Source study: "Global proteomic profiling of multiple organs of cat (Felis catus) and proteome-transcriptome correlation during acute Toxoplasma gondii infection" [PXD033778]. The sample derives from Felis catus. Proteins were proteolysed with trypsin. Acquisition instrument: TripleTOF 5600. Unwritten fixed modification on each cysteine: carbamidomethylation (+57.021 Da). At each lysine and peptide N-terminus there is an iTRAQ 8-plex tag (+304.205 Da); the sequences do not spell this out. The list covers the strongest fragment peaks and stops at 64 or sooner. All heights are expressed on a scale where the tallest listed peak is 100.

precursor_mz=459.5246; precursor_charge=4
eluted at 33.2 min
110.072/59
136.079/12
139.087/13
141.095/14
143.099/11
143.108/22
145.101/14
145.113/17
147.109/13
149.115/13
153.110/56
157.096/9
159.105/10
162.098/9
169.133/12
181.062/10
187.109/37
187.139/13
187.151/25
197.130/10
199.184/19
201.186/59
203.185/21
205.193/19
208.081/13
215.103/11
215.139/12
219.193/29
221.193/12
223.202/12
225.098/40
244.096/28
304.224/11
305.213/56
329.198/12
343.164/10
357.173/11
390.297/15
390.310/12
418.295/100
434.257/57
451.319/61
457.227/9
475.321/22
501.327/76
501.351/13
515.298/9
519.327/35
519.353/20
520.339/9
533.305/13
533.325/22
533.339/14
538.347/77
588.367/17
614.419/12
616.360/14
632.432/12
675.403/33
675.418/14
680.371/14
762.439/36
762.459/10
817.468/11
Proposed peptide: ITLQDVVSHSK (near certain)
Modified residues: only the fixed ones | Molecular formula: C67[13C]14H139N21[15N]2O24 | Calculated monoisotopic mass: 1834.0774 Da | Error: -4.4 ppm | Matched intensity: 39% | Bonds covered: 7 of 10 | Species: Felis catus | Observed mass: 1834.069 Da | Residues whose order the peaks leave open: Q4-V7
Assigned peaks:
Imm-H 110.07
intact tag 305.21
y3-H2O++ 329.20
int LQD 357.17
a1+ 390.30
b1+ 418.30
y1+ 451.32
b2-H2O+ 501.33
b2+ 519.35
y2-H2O+ 520.34
y2+ 538.35
b3-H2O+ 614.42
b3+ 632.43
y3+ 675.40
y4+ 762.44